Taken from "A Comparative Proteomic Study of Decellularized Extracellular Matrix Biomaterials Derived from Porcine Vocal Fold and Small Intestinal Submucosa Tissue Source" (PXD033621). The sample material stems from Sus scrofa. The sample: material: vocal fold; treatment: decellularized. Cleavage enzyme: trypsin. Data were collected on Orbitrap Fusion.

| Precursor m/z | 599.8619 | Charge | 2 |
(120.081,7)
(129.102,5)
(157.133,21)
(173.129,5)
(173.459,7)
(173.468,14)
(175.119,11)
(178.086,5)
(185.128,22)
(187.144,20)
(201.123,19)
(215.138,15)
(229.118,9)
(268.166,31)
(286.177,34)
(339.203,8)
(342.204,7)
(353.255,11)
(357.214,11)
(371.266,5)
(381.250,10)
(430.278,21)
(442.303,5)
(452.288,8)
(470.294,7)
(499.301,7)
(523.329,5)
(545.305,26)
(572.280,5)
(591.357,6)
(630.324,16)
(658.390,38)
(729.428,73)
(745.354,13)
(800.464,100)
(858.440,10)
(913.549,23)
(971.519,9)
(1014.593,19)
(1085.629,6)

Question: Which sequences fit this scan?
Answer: LATLAALDALAR, probability 99%

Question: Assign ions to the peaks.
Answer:
157.133 → a2
175.119 → y1
185.128 → b2
187.144 → int. TL-CO
201.123 → int. LD-CO
215.138 → int. TL
229.118 → int. LD
268.166 → b3-H2O
286.177 → b3
357.214 → int. ATLA
381.250 → b4-H2O
430.278 → y4
442.303 → a5
452.288 → b5-H2O
470.294 → b5
523.329 → b6-H2O
545.305 → y5
658.390 → y6
729.428 → y7
800.464 → y8
913.549 → y9
1014.593 → y10
1085.629 → y11

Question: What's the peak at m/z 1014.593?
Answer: For m/z 1014.593, the assignment is y10: the last 10 residues (TLAALDALAR), charge 1+.

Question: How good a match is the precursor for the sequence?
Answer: The calculated m/z comes out at 599.8613, for an error of +0.9 ppm.

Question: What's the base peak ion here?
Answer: The peak at m/z 800.464 is assigned to y8, which represents the last 8 residues (AALDALAR), charge 1+.

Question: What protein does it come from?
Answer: Cullin associated and neddylation dissociated 2 (putative) (CAND2, A0A8D1LCC4), residues 747 to 758; number of other genes with the same peptide: 14.